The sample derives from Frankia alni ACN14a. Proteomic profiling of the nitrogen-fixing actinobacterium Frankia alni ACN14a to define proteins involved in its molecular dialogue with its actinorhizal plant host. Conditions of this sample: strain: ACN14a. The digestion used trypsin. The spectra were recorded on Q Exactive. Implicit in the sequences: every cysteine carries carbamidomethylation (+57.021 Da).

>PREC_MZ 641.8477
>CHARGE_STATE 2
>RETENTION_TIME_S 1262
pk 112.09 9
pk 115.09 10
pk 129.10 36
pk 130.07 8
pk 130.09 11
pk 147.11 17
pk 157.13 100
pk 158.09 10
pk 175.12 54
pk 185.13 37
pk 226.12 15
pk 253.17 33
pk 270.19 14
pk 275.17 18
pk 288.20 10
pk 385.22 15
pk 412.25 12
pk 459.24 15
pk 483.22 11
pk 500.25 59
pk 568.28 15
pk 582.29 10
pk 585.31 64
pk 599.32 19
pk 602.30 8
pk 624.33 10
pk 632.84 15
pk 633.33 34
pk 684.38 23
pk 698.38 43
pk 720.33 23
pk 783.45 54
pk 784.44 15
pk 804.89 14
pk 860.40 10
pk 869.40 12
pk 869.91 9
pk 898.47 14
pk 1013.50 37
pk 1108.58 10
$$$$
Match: LRDDVVPQANR (prob. 0.99)
Molecular formula: C53H91N19O18; Calculated mass: 1281.6789 Da; Precursor mass error: +1.5 ppm; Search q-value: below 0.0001; Source protein: Integral membrane export protein (FRAAL1424, Q0RQU1); Observed mass: 1281.681 Da; Stretches of unproven order: L1-R2, P7-N10
Assignments: 112.09 Imm-R-NH3, 158.09 y1-NH3+, 175.12 y1+, 226.12 internal-PQ, 253.17 b2-NH3+, 270.19 b2+, 385.22 b3+, 483.22 b4-NH3+, 500.25 b4+, 568.28 y5-NH3+, 582.29 b5-NH3+, 585.31 y5+, 599.32 b5+, 632.84 precursor-H2O++, 633.33 precursor-NH3++, 684.38 y6+, 698.38 b6+, 783.45 y7+, 898.47 y8+, 1013.50 y9+, 1108.58 b10+